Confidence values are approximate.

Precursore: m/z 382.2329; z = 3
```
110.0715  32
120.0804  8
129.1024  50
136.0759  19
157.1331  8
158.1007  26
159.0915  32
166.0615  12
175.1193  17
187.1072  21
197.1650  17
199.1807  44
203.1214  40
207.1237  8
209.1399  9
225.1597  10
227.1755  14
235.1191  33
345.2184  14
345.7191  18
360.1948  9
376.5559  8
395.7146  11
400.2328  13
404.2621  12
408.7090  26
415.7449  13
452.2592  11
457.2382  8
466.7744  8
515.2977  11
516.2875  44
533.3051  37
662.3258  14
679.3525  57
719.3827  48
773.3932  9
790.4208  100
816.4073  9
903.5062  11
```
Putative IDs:
1. KLIAWERTK 99%
PTMs: none
Elemental formula: C53H89N15O13
Share of listed intensity explained: 40%
Bonds covered: 5 of 8
Protein's organism: Homo sapiens
Neutral mass: 1143.677 Da
Peak assignments:
404.26	y3
533.31	y4
719.38	y5
360.19	y5^2
790.42	y6
395.71	y6^2
903.51	y7
452.26	y7^2
129.10	y1-H2O
515.30	y4-H2O
773.39	y6-NH3
225.16	b2-NH3
376.56	parent-NH3^3
159.09	W immonium

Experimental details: Sample from Homo sapiens. The peptides under study were measured in the absence of a protease digestion step. Fragmentation used: HCD.